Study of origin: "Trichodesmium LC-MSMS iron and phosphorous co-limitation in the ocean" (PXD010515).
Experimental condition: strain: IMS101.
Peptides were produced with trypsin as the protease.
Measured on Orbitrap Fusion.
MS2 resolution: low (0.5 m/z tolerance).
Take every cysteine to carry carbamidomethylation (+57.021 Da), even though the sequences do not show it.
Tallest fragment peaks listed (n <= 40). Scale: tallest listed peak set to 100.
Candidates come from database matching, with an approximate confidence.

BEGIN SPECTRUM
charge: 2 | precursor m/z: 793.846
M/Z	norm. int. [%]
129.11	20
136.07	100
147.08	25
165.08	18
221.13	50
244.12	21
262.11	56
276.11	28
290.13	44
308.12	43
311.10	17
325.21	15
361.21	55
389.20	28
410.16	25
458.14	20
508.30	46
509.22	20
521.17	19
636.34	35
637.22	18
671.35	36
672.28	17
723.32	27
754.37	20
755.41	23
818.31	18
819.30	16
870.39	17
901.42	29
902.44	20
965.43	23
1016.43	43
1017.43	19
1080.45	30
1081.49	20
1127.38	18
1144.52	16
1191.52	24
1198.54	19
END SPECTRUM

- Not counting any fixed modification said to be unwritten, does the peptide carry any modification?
  Affirmative: oxidation on M8.

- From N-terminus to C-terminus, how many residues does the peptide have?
  13 residues.

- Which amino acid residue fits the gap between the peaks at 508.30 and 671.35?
  gap=163.05; residue=tyrosine (Y); residue mass=163.06

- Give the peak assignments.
  147.08 is y(1); 262.11 is y(2); 361.21 is y(3); 508.30 is y(4); 671.35 is y(5); 818.31 is y(6); 410.16 is y(6) 2+; 965.43 is y(7); 1080.45 is y(8); 221.13 is b(2); 308.12 is b(3); 129.11 is y(1)-H2O; 244.12 is y(2)-H2O; 1191.52 is y(9)-NH3; 290.13 is b(3)-H2O; 509.22 is y(4) isotope; 672.28 is y(5) isotope; 1081.49 is y(8) isotope

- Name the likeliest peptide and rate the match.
  YGSAQDFM(+15.99)YFVDK
Probability: 99%
Other possibilities: -

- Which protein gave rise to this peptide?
  1,4-alpha-glucan branching enzyme GlgB (glgB, Q114I1), residues 338 to 350.

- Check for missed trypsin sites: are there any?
  No, none.